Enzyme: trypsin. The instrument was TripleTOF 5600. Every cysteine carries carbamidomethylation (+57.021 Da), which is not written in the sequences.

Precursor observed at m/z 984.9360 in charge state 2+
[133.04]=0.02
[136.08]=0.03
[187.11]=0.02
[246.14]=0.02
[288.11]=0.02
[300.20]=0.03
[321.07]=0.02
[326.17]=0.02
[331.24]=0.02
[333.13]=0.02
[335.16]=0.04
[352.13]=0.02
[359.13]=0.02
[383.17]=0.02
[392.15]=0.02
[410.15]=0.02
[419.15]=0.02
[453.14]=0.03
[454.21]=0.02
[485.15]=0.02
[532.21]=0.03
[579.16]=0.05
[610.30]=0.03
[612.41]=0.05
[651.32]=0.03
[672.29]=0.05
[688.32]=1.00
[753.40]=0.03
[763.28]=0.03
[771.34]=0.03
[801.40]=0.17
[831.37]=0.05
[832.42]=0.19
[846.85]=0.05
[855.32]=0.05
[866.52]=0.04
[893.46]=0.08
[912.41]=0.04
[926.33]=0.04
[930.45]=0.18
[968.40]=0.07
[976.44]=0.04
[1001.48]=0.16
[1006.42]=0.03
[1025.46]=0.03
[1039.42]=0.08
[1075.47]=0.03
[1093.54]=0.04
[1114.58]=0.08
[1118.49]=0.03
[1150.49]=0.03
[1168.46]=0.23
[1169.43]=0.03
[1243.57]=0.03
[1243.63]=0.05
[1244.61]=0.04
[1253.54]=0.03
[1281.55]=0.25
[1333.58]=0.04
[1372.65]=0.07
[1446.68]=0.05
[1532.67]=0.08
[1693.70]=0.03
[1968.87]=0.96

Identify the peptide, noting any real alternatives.
LYCCQ[Deamidated]ELAEIPQQCR - 98%

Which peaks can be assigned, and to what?
133.04 (C(cam) immonium); 136.08 (Y immonium); 321.07 (int CC); 532.21 (int CQ[Deamidated]EL); 688.32 (y5); 801.40 (y6); 846.85 (y13++); 855.32 (b6); 930.45 (y7); 968.40 (b7); 1001.48 (y8); 1039.42 (b8); 1114.58 (y9); 1168.46 (b9); 1243.63 (y10); 1281.55 (b10); 1372.65 (y11); 1532.67 (y12); 1968.87 (precursor)

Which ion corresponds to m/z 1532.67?
The peak at m/z 1532.67 is the ion y12, which here means the last 12 residues (CQELAEIPQQCR), charge 1+.

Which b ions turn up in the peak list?
b6, b7, b8, b9 and b10.